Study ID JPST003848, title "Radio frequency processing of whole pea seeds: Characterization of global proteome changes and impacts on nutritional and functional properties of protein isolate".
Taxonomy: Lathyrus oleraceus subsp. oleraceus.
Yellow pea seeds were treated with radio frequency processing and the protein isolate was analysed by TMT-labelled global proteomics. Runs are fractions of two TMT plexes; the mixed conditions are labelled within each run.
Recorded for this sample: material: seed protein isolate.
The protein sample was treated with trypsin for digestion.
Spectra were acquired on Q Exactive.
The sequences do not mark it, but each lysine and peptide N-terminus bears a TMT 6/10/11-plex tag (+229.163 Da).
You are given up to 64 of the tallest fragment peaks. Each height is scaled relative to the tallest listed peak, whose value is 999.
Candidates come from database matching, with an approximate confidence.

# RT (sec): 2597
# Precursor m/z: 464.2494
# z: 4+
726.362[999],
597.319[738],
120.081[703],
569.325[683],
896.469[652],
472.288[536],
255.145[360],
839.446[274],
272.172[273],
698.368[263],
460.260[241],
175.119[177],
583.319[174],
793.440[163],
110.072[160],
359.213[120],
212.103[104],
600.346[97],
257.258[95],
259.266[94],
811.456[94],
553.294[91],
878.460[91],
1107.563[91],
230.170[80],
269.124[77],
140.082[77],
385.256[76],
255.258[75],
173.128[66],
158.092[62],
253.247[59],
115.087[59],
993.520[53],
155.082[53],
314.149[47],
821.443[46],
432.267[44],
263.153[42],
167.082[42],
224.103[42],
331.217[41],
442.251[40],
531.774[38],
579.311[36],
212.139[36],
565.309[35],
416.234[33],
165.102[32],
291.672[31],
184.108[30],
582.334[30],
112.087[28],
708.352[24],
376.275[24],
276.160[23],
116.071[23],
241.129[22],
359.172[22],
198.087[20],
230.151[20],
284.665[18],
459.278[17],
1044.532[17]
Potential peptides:
  ETHELGPNFQSLPR (firm, 99%)
Explained intensity: 85%; Cleavages seen: 13 of 13; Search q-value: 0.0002; Stretches of unproven order: none
Peak identities: b4 726.362; b3 597.319; imm(F) 120.081; a3 569.325; b6 896.469; y4 472.288; y2-NH3 255.145; b5 839.446; y2 272.172; a4 698.368; b2 460.260; y1 175.119; y5-NH3 583.319; imm(H) 110.072; b1 359.213; int. PN 212.103; y5 600.346; a5 811.456; b6-H2O 878.460; b8 1107.563; intact tag 230.170; int. GPN 269.124; y3 385.256; y1-NH3 158.092; b7 993.520; int. GP 155.082; b5-H2O 821.443; a2 432.267; a1 331.217; b2-H2O 442.251; b3-H2O 579.311; y5-H2O^2 291.672; int. PN-CO 184.108; y5-H2O 582.334; imm(R-NH3) 112.087; b4-H2O 708.352; int. PNF 359.172